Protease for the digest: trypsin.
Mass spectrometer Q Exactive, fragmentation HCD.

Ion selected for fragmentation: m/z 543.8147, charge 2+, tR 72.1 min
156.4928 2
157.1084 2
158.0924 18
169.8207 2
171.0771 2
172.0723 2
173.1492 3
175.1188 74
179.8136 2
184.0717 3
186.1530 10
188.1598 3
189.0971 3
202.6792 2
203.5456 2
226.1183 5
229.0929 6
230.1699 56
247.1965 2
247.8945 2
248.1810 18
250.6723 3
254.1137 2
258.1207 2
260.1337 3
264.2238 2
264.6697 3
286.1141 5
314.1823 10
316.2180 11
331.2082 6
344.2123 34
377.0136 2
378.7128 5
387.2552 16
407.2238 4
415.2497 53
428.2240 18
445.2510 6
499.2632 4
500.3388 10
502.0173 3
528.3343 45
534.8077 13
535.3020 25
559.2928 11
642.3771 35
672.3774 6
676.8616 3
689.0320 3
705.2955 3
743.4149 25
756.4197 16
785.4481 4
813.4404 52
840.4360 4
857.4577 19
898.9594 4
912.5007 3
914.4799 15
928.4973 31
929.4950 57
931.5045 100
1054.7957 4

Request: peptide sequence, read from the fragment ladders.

The neutral mass of the precursor (m/z 543.8147, 2+) is 1085.615 Da.

y ladder, starting at 19.018 for water plus a proton, read from the C-terminus:
y1 175.1188: +156.1010 = R
y 331.2082: +156.0894 = a gap that may be R, or G + V (this step gives no order)
y 445.2510: +114.0428 = N
y 559.2928: +114.0418 = N
y 672.3774: +113.0846 = L/I
y 743.4149: +71.0375 = A
Spacing between the final y ion and MH+: 343.21 = N with the terminal +229.16

b ions read from the N-terminal end; the starting point is a proton (1.007):
b1 344.2123: +343.2050 = N with the terminal +229.16
b2 415.2497: +71.0374 = A
b3 528.3343: +113.0846 = L/I
b4 642.3771: +114.0428 = N
b5 756.4197: +114.0426 = N
b6 813.4404: +57.0207 = G
b7 912.5007: +99.0603 = V
Difference between MH+ less water and the last b ion: 156.11 = R

So the match is (+229.16)-NAINNGVR, and its mass works out to 1085.614 Da. The steps do not tell L from I, so the letters chosen there are not shown by the ladders.

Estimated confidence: 99%
Fragment matches:
m/z 175.1188: y1
m/z 331.2082: y3
m/z 445.2510: y4
m/z 559.2928: y5
m/z 672.3774: y6
m/z 743.4149: y7
m/z 344.2123: b1
m/z 415.2497: b2
m/z 528.3343: b3
m/z 642.3771: b4
m/z 756.4197: b5
m/z 813.4404: b6
m/z 912.5007: b7
m/z 157.1084: y1-18
m/z 158.0924: y1-17
m/z 314.1823: y3-17
m/z 428.2240: y4-17
m/z 316.2180: a1
m/z 387.2552: a2
m/z 500.3388: a3
m/z 785.4481: a6
m/z 534.8077: p-18(2+)
m/z 535.3020: p-17(2+)
m/z 172.0723: NG internal
m/z 229.0929: NN internal
m/z 286.1141: NNG internal
m/z 230.1699: cleaved tag